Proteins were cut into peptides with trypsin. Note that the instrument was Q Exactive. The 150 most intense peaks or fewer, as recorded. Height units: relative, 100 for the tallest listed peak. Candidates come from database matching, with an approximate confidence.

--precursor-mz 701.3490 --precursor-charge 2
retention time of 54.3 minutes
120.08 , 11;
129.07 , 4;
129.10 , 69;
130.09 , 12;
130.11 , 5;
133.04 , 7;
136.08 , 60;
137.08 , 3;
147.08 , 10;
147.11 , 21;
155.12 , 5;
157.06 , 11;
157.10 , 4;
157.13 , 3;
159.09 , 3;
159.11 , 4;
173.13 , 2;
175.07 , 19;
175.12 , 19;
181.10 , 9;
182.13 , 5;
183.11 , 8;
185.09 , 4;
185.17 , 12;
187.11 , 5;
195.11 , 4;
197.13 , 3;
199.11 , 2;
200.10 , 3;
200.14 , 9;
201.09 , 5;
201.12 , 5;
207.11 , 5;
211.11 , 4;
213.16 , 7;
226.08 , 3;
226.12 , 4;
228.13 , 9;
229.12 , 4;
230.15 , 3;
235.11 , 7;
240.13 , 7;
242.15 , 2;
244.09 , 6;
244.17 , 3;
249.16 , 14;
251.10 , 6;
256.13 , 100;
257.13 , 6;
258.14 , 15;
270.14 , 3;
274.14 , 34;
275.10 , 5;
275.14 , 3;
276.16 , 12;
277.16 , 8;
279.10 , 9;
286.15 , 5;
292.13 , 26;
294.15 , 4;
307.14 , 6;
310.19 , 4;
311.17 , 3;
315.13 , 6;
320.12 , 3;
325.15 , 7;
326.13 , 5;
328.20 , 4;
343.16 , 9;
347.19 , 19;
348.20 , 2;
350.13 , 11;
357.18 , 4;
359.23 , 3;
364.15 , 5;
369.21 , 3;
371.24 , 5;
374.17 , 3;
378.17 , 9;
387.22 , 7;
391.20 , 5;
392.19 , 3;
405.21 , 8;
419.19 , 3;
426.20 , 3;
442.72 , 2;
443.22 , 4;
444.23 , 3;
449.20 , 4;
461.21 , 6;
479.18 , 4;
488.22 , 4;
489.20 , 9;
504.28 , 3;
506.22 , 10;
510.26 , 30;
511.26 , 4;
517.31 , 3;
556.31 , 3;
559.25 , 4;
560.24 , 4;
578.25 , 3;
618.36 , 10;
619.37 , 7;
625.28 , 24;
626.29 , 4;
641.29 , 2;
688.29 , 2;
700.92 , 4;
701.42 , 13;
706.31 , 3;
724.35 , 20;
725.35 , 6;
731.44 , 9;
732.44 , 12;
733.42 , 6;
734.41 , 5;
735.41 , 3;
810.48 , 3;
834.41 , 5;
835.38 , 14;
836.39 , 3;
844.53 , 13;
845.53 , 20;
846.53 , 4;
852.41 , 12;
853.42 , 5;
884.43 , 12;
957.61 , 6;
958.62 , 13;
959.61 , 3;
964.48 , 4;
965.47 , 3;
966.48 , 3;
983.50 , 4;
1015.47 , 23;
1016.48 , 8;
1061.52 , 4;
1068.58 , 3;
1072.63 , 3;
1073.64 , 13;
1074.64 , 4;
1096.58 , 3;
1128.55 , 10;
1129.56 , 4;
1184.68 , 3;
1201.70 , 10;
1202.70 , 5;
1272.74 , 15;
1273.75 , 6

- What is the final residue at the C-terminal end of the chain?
  Lysine (K).

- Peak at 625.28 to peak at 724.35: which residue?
  The distance between the peaks is 99.07, which fits the residue mass of valine (V), 99.07.

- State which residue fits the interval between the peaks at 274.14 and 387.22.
  Taking the difference yields 113.08, in agreement with leucine or isoleucine (L/I), residue mass 113.08.

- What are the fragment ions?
  147.11 [y1 +K], 276.16 [y2 +E], 347.19 [y3 +A], 510.26 [y4 +Y], 625.28 [y5 +D], 724.35 [y6 +V], 852.41 [y7 +Q], 1015.47 [y8 +Y], 1128.55 [y9 +L], 175.07 [b2 +SS], 274.14 [b3 +V], 387.22 [b4 +L], 129.10 [y1-H2O], 130.09 [y1-NH3], 258.14 [y2-H2O], 834.41 [y7-H2O], 835.38 [y7-NH3], 157.06 [b2-H2O], 256.13 [b3-H2O], 369.21 [b4-H2O], 147.08 [a2], 359.23 [a4], 159.11 [int. SV-CO], 185.17 [int. VL-CO], 187.11 [int. SV], 201.09 [int. AE], 207.11 [int. YA-CO], 213.16 [int. VL], 228.13 [int. QV], 235.11 [int. YA], 249.16 [int. LY-CO], 251.10 [int. DY-CO], 277.16 [int. LY], 279.10 [int. DY], 292.13 [int. YQ], 343.16 [int. QVD], 350.13 [int. DYA], 364.15 [int. YAE], 378.17 [int. VDY], 391.20 [int. YQV], 405.21 [int. LYQ], 449.20 [int. VDYA], 479.18 [int. DYAE], 504.28 [int. VLYQ], 506.22 [int. YQVD], 136.08 [Imm-Y], 130.11 [y1-H2O iso1], 137.08 [Imm-Y iso1], 257.13 [b3-H2O iso1], 275.14 [b3 iso1], 348.20 [y3 iso1], 511.26 [y4 iso1], 626.29 [y5 iso1], 725.35 [y6 iso1], 836.39 [y7-NH3 iso1], 853.42 [y7 iso1], 1016.48 [y8 iso1], 1129.56 [y9 iso1]

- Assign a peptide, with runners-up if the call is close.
  - SSVLYQVDYAEK (99%)
Probably mixed in: KAQDILITTIQR (2+, m/z 700.42): 175.12 [y1], 200.14 [b2], 328.20 [b3], 443.22 [b4], 517.31 [y4], 556.31 [b5], 618.36 [y5], 731.44 [y6], 844.53 [y7], 957.61 [y8], 1072.63 [y9]